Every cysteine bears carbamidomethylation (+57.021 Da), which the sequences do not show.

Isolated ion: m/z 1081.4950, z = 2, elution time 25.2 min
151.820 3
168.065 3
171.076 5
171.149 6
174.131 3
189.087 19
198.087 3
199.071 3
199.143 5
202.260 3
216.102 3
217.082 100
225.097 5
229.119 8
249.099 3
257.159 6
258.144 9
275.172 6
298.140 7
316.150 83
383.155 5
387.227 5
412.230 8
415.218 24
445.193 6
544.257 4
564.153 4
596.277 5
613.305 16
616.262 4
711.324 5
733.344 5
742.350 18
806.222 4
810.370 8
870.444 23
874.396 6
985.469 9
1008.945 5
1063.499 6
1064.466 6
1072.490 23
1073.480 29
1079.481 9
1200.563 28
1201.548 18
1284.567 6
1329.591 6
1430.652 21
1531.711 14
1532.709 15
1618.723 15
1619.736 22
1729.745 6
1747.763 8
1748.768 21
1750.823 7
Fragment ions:
171.149 → internal VV-CO
189.087 → a2
199.071 → b2-H2O
199.143 → internal VV
217.082 → b2
225.097 → internal SH
229.119 → internal EV
257.159 → y2-H2O
258.144 → y2-NH3
275.172 → y2
298.140 → b3-H2O
316.150 → b3
387.227 → a4
412.230 → y3
415.218 → b4
544.257 → b5
596.277 → y5-NH3
613.305 → y5
742.350 → y6
870.444 → y7
874.396 → y15^2
985.469 → y8
1072.490 → parent-H2O^2
1200.563 → y10
1329.591 → y11
1430.652 → y12
1531.711 → y13
1532.709 → y13 13C
1618.723 → y14
1619.736 → y14 13C
1729.745 → y15-H2O
1747.763 → y15
Putative IDs:
* SEVVESTTESQDKENSHQK, 0.99
Theoretical neutral mass: 2160.9771 Da | Error: -0.8 ppm | Intensity explained: 75% | Measured neutral mass: 2160.975 Da | Stretches of unproven order: S1-E2, S10-Q11, N15-S16, Q18-K19

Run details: The sample is from Homo sapiens. Peptides were generated by digestion with trypsin. Ion dissociation was performed by HCD.